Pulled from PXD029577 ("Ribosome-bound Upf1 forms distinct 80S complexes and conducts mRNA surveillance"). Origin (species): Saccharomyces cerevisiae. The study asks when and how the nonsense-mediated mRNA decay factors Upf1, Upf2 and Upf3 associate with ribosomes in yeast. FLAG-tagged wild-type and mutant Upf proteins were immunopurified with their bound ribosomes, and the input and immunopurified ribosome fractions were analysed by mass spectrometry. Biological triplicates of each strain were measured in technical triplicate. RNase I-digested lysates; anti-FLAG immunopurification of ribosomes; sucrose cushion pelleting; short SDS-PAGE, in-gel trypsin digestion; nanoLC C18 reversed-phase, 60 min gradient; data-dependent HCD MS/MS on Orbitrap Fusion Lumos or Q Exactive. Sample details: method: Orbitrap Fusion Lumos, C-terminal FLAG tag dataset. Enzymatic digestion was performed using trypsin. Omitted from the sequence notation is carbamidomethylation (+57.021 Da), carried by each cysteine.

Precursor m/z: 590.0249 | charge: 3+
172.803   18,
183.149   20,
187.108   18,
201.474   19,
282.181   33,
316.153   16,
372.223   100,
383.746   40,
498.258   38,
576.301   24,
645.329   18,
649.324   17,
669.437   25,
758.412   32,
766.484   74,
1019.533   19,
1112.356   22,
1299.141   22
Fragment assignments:
282.181: int. PIA
316.153: b(3)
372.223: y(3)
383.746: y(7)^2+
576.301: b(5)
669.437: y(6)
758.412: b(7)-H2O
766.484: y(7)
Call: ISDLFISILPIAIPQK (strong, 90%)
PTMs: none; Chemical formula: C85H142N18O22; Theoretical neutral mass: 1767.0546 Da; Precursor error: -1.0 ppm; Intensity explained: 62%; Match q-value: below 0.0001; Source protein: Maintenance of telomere capping protein 1 (MTC1, P47018)